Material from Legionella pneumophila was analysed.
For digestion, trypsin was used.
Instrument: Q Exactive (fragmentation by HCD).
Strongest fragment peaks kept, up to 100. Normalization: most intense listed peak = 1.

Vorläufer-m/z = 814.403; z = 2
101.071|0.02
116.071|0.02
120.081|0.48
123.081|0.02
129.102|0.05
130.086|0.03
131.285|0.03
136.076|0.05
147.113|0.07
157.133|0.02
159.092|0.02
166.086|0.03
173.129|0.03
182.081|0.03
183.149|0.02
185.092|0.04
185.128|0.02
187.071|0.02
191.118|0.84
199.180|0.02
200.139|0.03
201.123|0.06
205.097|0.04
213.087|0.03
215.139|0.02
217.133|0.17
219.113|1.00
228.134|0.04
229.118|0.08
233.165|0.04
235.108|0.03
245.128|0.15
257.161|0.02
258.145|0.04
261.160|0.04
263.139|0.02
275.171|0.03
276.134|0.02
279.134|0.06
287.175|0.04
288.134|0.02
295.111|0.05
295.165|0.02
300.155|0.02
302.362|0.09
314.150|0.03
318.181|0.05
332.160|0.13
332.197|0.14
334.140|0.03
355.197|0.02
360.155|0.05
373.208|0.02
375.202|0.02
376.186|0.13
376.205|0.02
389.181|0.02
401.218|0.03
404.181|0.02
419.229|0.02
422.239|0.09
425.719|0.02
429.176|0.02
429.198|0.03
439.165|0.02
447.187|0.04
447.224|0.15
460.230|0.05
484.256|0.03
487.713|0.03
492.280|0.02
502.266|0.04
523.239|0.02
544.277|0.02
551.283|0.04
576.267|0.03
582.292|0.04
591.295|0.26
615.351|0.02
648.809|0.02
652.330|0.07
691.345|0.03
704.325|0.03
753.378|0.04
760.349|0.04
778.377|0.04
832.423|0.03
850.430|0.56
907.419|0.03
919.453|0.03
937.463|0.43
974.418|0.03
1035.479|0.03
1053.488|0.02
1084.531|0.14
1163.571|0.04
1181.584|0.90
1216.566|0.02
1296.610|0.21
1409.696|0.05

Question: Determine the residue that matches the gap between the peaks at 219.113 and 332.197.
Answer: That is a gap of 113.084, so it matches leucine or isoleucine (L/I) (residue mass 113.084).

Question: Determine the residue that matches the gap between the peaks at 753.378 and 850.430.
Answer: Between the peaks lies a gap of 97.052, matching proline (P), for which the residue mass is 97.053.

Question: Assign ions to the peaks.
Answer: 219.113 is b2, 1181.584 is y10, 191.118 is a2, 850.430 is y7, 120.081 is Imm-F, 937.463 is y8, 591.295 is y10^2+, 1296.610 is y11, 217.133 is internal PF-CO, 447.224 is b4, 245.128 is internal PF, 1084.531 is y9, 332.197 is b3, 332.160 is internal PFS, 376.186 is internal FLD, 422.239 is y3, 229.118 is internal LD, 147.113 is y1, 652.330 is y5, 201.123 is internal LD-CO, 360.155 is internal DPF, 1409.696 is y12, 129.102 is y1-H2O, 460.230 is y8-H2O^2+, 447.187 is internal DPFS, 233.165 is internal FL-CO, 753.378 is y6, 778.377 is b7, 185.092 is internal SP, 261.160 is internal FL, 258.145 is y2-NH3, 551.283 is y4, 582.292 is y10-H2O^2+, 1163.571 is y10-H2O, 213.087 is internal DP, 130.086 is y1-NH3, 275.171 is y2, 704.325 is internal PTTEFQ, 919.453 is y8-H2O, 832.423 is y7-H2O, 429.198 is internal PTTE, 691.345 is b6, 235.108 is internal FS, 576.267 is internal PTTEF, 314.150 is internal PFS-H2O, 419.229 is a4, 257.161 is y2-H2O, 544.277 is b5, 425.719 is y7^2+, 300.155 is internal PTT, 101.071 is Imm-Q, 276.134 is internal FQ, 648.809 is y11^2+

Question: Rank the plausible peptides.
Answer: AFLDPFSPTTEFQK
Estimated probability: 0.99

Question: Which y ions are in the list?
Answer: y1, y2, y3, y4, y5, y6, y7, y8, y9, y10, y11 and y12.

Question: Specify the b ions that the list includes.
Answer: b2, b3, b4, b5, b6 and b7.

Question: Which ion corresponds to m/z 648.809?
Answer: The m/z 648.809 peak is y11^2+, meaning the last 11 residues (DPFSPTTEFQK), charge 2+.

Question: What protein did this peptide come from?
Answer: S49 family peptidase (sppA, A0A378K8U2), residues 201 to 214 (shared; other genes: 5).